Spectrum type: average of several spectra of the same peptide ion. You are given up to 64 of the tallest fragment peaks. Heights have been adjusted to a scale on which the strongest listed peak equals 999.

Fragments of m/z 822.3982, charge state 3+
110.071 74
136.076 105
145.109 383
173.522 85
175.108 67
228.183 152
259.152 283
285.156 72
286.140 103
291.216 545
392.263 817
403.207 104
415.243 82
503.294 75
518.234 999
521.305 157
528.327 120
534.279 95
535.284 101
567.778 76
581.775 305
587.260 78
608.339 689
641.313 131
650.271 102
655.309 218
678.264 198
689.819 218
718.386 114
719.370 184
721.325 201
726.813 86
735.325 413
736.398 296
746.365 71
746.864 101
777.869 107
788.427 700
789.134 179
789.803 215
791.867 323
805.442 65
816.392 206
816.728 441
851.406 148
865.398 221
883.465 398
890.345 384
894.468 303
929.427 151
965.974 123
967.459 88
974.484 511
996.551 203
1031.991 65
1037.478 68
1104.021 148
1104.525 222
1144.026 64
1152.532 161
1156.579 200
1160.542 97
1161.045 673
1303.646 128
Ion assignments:
y1 291.216
y2 392.263
y3 521.305
y4 608.339
y5 736.398
y6 883.465
y7 996.551
y8 1156.579
y9 1303.646
y10++ 788.427
y12++ 894.468
y13++ 974.484
y14++ 1031.991
y16++ 1104.021
b1 259.152
b3 403.207
b4 518.234
b5 678.264
b7 890.345
b8++ 581.775
b9++ 655.309
b10++ 735.325
b11++ 791.867
b12++ 865.398
b13++ 929.427
y3-H2O 503.294
y5-H2O 718.386
y5-NH3 719.370
y13-NH3++ 965.974
b10-NH3++ 726.813
a5 650.271
prec-H2O+++ 816.392
prec-NH3+++ 816.728
tag ion 145.109
y16++ iso1 1104.525
Proposed peptides:
1) [iTRAQ4plex]-NGSDC[Carbamidomethyl]PDK[iTRAQ4plex]FC[Carbamidomethyl]LFQSETK[iTRAQ4plex]	99%
Formula: C97[13C]9H165N26[15N]3O34S2 | Explained intensity: 74% | Backbone bonds with an ion: 14 of 16

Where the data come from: Biological source: Plasmodium falciparum. Fragmentation mode: HCD.